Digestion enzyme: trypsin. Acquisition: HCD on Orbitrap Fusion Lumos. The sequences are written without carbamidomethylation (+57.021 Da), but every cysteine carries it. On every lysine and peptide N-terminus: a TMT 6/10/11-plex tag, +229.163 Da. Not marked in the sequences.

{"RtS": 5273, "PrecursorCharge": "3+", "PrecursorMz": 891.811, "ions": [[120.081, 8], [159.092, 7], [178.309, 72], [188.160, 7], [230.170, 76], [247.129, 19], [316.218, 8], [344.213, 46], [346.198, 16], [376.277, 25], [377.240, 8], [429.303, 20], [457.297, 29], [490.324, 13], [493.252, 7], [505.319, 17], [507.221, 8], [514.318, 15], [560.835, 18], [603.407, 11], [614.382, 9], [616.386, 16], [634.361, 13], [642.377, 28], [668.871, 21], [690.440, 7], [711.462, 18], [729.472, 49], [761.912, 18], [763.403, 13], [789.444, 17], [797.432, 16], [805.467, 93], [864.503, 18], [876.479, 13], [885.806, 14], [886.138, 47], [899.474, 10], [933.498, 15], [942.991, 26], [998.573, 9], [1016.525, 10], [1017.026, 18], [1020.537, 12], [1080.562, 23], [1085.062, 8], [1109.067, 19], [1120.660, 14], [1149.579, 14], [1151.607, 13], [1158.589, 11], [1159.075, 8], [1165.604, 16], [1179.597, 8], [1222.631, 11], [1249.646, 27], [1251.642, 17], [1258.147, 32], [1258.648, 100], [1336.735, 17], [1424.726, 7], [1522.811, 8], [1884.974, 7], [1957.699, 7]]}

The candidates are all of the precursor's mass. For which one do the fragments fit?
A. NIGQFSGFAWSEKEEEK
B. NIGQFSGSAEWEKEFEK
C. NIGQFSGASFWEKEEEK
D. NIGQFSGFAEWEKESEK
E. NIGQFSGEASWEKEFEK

It is A, NIGQFSGFAWSEKEEEK. Match counts for b and y ions: 30 for A, 20 for B, 24 for C, 22 for D and 19 for E.

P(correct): 0.99
Peak assignments:
- 376.28: y1
- 505.32: y2
- 634.36: y3
- 763.40: y4
- 1120.66: y5
- 560.84: y5++
- 1336.74: y7
- 668.87: y7++
- 1522.81: y8
- 761.91: y8++
- 797.43: y9++
- 899.47: y11++
- 1884.97: y12
- 942.99: y12++
- 1016.53: y13++
- 1109.07: y15++
- 1165.60: y16++
- 344.21: b1
- 457.30: b2
- 514.32: b3
- 642.38: b4
- 789.44: b5
- 876.48: b6
- 933.50: b7
- 1080.56: b8
- 1151.61: b9
- 1424.73: b11
- 1020.54: b14++
- 1085.06: b15++
- 1149.58: b16++
- 316.22: a1
- 429.30: a2
- 614.38: a4
- 885.81: precursor-H2O+++
- 886.14: precursor-NH3+++
- 120.08: imm F
- 159.09: imm W
- 230.17: whole tag
- 1017.03: y13++ M+1